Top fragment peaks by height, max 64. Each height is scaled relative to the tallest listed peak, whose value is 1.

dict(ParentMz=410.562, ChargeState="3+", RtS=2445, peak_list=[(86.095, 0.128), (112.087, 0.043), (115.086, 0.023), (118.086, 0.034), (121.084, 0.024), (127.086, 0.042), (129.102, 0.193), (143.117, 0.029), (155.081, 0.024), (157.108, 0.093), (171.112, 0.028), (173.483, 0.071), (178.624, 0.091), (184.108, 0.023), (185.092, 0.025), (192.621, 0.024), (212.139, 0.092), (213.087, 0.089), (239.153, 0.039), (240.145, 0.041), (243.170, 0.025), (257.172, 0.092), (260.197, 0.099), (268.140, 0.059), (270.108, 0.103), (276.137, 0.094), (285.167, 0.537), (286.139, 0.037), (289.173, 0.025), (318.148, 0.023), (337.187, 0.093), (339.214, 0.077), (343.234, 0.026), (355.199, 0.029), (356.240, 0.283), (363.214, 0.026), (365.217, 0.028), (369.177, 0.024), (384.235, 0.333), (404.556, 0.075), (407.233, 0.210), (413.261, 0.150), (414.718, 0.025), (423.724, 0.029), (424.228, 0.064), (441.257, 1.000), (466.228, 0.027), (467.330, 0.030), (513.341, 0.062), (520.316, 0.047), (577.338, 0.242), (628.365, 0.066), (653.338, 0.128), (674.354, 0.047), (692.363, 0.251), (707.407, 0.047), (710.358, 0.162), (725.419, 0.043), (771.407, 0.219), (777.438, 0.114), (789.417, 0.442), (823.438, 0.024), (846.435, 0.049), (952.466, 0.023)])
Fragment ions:
441.26	b4
285.17	b2
789.42	y7
384.24	b3
356.24	a3
692.36	y6
577.34	y5
771.41	y7-H2O
407.23	y3
710.36	b7
413.26	a4
86.10	L/I immonium
653.34	b6
270.11	internal GPD
260.20	y2
276.14	internal M[Oxidation]K
257.17	a2
213.09	internal PD
404.56	prec-H2O^3
628.37	y6-CH4SO
424.23	b4-NH3
513.34	y5-CH4SO
268.14	b2-NH3
846.44	y8
674.35	y6-H2O
520.32	y4
725.42	y7-CH4SO
112.09	R-NH3 immonium
127.09	internal GP-CO
286.14	internal DGL
423.72	y8^2
143.12	internal GL-CO
171.11	internal GL
343.23	y3-CH4SO
289.17	y5^2
414.72	y8-H2O^2
243.17	y2-NH3
185.09	internal PD-CO
192.62	b3^2
369.18	internal VGPD
823.44	b8
155.08	internal GP
318.15	internal GLM[Oxidation]
952.47	b9-H2O
184.11	b3-NH3^2
Shortlist:
#1 RQVGPDGLM[Oxidation]KL - confident, 99%
Mods: oxidation on M9
Monoisotopic mass: 1228.6598 Da
Bond coverage: 8 of 10
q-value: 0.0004
From protein: Putative Polycomb group protein ASXL2 (ASXL2, Q76L83)
Species: Homo sapiens
Neutral mass: 1228.664 Da

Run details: Source organism: Homo sapiens. The peptides were measured without protease digestion. Instrument | Orbitrap Fusion.